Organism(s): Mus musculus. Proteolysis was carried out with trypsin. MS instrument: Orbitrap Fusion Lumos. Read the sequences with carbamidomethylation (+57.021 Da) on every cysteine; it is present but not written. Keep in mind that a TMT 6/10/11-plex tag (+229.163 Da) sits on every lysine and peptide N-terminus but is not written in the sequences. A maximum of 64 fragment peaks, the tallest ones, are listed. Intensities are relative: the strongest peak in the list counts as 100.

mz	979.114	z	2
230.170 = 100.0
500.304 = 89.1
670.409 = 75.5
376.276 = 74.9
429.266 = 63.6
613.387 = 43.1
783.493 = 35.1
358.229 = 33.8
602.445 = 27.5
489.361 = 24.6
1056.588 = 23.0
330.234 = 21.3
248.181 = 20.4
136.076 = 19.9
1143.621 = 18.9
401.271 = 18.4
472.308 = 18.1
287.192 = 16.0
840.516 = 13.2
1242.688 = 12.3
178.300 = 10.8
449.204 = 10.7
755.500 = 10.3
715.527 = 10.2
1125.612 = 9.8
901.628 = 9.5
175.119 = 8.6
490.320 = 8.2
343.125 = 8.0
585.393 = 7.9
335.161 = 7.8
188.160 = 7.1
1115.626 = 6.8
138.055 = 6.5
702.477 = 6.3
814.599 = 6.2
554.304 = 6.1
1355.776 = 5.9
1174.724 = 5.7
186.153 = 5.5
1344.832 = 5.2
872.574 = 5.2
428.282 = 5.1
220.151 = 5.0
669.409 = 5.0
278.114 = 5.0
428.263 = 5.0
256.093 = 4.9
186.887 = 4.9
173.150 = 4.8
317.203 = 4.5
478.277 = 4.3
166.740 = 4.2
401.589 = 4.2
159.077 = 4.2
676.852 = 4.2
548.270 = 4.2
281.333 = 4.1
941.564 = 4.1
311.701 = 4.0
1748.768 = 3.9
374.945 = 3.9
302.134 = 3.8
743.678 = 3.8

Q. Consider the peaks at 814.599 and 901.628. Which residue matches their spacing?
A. The spacing comes out at 87.029. That corresponds to serine (S), residue mass 87.032.

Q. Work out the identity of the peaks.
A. {"376.276": "y1 +K", "489.361": "y2 +I", "602.445": "y3 +L", "715.527": "y4 +I", "814.599": "y5 +V", "901.628": "y6 +S", "1174.724": "y9 +GTD", "1344.832": "y11 +GI", "287.192": "b1 +G", "358.229": "b2 +A", "429.266": "b3 +A", "500.304": "b4 +A", "613.387": "b5 +L", "670.409": "b6 +G", "783.493": "b7 +I", "840.516": "b8 +G", "941.564": "b9 +T", "1056.588": "b10 +D", "1143.621": "b11 +S", "1242.688": "b12 +V", "1355.776": "b13 +I", "1125.612": "b11-H2O", "330.234": "a2", "401.271": "a3", "472.308": "a4", "585.393": "a5", "755.500": "a7", "1115.626": "a11", "159.077": "int(GT)", "302.134": "int(DSV)", "230.170": "intact tag"}

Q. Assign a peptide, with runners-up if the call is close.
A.
  GAAALGIGTDSVILIK | 99%

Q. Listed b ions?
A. b1, b2, b3, b4, b5, b6, b7, b8, b9, b10, b11, b12 and b13.